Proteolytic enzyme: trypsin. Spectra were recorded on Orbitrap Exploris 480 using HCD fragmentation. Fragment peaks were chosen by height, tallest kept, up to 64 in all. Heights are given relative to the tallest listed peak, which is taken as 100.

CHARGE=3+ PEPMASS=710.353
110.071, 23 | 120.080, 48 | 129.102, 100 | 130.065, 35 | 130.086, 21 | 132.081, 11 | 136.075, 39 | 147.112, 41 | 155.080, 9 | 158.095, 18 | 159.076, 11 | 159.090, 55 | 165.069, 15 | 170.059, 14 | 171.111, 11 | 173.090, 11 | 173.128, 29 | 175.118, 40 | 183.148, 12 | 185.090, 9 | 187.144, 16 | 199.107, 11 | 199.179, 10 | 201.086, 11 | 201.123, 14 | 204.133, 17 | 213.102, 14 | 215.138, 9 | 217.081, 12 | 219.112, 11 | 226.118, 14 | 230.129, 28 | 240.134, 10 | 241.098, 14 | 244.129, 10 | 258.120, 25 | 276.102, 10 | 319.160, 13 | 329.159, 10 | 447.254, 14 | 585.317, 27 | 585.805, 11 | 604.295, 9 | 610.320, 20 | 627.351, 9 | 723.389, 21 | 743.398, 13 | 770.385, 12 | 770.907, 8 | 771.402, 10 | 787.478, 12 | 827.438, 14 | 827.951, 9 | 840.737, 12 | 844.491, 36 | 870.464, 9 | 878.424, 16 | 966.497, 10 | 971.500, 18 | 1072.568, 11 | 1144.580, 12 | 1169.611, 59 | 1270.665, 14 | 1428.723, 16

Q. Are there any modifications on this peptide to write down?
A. None to report.

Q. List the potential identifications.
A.
1. WAAESGVSATPTTFIYKDGK	0.99

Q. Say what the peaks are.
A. 120.080: immonium F, 129.102: y1-H2O, 130.086: y1-NH3, 136.075: immonium Y, 147.112: y1, 155.080: internal-AT-H2O, 159.076: internal-SA, 159.090: immonium W, 171.111: internal-TP-CO, 173.090: internal-AT, 199.107: internal-TP, 201.086: internal-AE, 204.133: y2, 217.081: internal-ES, 230.129: a2, 244.129: internal-KD, 258.120: b2, 319.160: y3, 329.159: b3, 447.254: y4, 585.317: y10++, 610.320: y5, 723.389: y6, 827.438: y16-H2O++, 870.464: y7, 971.500: y8, 1072.568: y9, 1169.611: y10, 1270.665: y11, 1428.723: y13

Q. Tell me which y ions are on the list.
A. y1, y2, y3, y4, y5, y6, y7, y8, y9, y10, y11 and y13.

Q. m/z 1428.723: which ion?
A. The m/z 1428.723 peak is y13, meaning the last 13 residues (SATPTTFIYKDGK), charge 1+.